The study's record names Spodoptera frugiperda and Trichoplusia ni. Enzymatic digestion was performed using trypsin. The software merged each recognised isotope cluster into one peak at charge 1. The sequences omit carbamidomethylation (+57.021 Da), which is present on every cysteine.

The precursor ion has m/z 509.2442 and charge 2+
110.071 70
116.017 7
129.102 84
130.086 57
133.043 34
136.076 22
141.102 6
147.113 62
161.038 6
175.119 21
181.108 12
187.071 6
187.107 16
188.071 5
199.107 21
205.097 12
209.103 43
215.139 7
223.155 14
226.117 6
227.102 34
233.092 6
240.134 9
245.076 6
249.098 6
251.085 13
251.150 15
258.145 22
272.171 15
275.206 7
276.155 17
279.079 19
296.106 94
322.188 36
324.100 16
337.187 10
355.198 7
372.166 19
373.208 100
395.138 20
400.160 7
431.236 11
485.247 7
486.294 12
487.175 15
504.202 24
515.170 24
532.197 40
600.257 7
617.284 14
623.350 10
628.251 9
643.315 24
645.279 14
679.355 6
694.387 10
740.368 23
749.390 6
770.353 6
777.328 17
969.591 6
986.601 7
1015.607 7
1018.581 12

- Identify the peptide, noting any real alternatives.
  CYAHIPEK (secure, 99%)

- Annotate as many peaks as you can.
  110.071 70 Imm-H
116.017 7 none
129.102 84 y1-H2O
130.086 57 y1-NH3
133.043 34 a1
136.076 22 Imm-Y
141.102 6 none
147.113 62 y1
161.038 6 none
175.119 21 none
181.108 12 internal-AH-CO
187.071 6 none
187.107 16 none
188.071 5 none
199.107 21 internal-PE-CO
205.097 12 none
209.103 43 internal-AH
215.139 7 none
223.155 14 internal-HI-CO
226.117 6 none
227.102 34 internal-PE
233.092 6 none
240.134 9 none
245.076 6 none
249.098 6 none
251.085 13 none
251.150 15 internal-HI
258.145 22 y2-H2O
272.171 15 none
275.206 7 none
276.155 17 y2
279.079 19 none
296.106 94 a2
322.188 36 internal-AHI
324.100 16 b2
337.187 10 none
355.198 7 y3-H2O
372.166 19 internal-YAH
373.208 100 y3
395.138 20 b3
400.160 7 none
431.236 11 none
485.247 7 internal-YAHI
486.294 12 y4
487.175 15 none
504.202 24 a4
515.170 24 none
532.197 40 b4
600.257 7 none
617.284 14 a5
623.350 10 y5
628.251 9 none
643.315 24 none
645.279 14 b5
679.355 6 none
694.387 10 y6
740.368 23 none
749.390 6 none
770.353 6 none
777.328 17 none
969.591 6 none
986.601 7 none
1015.607 7 none
1018.581 12 none

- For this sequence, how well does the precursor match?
  -1.1 ppm, based on a calculated m/z of 509.2448.

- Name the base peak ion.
  The ion y3 gives the peak at m/z 373.208; it corresponds to the last 3 residues (PEK), charge 1+.

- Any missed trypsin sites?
  Missed cleavages: none.

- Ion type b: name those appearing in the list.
  b2, b3, b4 and b5.